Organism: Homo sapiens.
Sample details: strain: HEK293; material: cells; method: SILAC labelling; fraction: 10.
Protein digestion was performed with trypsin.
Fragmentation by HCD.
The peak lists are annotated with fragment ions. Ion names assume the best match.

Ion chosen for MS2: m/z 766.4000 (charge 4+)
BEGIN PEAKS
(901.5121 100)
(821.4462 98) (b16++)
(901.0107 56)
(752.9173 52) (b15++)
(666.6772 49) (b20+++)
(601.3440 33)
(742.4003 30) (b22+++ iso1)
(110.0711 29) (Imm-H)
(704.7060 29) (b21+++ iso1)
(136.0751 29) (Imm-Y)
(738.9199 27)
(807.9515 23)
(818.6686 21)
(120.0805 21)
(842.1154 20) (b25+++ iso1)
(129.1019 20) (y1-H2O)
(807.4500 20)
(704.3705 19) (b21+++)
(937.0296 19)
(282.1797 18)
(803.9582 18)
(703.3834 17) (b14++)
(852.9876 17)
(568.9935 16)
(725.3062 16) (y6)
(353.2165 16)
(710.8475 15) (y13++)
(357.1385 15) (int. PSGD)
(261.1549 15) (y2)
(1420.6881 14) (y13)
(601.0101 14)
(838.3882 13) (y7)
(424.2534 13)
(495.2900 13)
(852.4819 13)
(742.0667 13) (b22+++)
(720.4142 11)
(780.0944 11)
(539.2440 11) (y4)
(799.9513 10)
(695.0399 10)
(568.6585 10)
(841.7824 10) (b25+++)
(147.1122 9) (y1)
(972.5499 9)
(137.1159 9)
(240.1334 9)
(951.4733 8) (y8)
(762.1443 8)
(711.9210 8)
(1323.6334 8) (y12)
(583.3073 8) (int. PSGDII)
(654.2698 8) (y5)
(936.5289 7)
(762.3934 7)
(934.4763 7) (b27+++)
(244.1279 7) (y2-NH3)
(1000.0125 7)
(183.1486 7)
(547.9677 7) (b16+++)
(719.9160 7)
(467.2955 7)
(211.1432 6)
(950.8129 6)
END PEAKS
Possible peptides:
#1 GRSPGQLQRPTGVAVHPSGDIIIADYDNK with an M+1 precursor: 90%
Formula: C132H213N41O43; Calculated mass: 3060.5741 Da; Matched intensity: 49%; From protein: Tripartite motif-containing protein 2 (TRIM2, Q9C040); Taxon: Homo sapiens